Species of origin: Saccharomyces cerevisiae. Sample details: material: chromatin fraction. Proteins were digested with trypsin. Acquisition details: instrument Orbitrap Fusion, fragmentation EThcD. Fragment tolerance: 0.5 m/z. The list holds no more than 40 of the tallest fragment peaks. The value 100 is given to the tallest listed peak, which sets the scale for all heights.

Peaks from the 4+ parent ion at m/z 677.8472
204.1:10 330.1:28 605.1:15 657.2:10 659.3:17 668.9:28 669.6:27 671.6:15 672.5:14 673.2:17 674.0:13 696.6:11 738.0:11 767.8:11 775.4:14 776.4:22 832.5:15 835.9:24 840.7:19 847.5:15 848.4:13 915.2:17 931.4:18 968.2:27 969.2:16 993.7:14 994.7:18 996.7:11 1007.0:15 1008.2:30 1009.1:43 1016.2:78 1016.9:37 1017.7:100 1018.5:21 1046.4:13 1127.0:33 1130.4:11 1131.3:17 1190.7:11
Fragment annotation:
- y2+, 204.1
- z4+, 330.1
- c12++, 738.0
- z14++, 767.8
- c6+, 775.4
- z15++, 832.5
- y15++, 840.7
- c15++, 915.2
- c7+, 931.4
- z17++, 968.2
- z9+, 994.7
- c16++, 996.7
- c8+, 1046.4
- c18++, 1127.0
- a9+, 1130.4
- c19++, 1190.7
Putative peptide: TYNEHIRDEGIEQLLYIFQAAGK
Probability: 0.99
Calculated mass: 2707.3606 Da
Precursor mass error: -0.3 ppm
Share of listed intensity explained: 31%
Bond coverage: 11 of 22
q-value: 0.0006
Source protein: Glutamate--cysteine ligase (GSH1, P32477)
Protein positions: 17-39
Precursor neutral mass: 2707.360 Da
Order not fixed by the main ion series: T1-I6, G10-E12, Q13-L14, I17-F18, G22-K23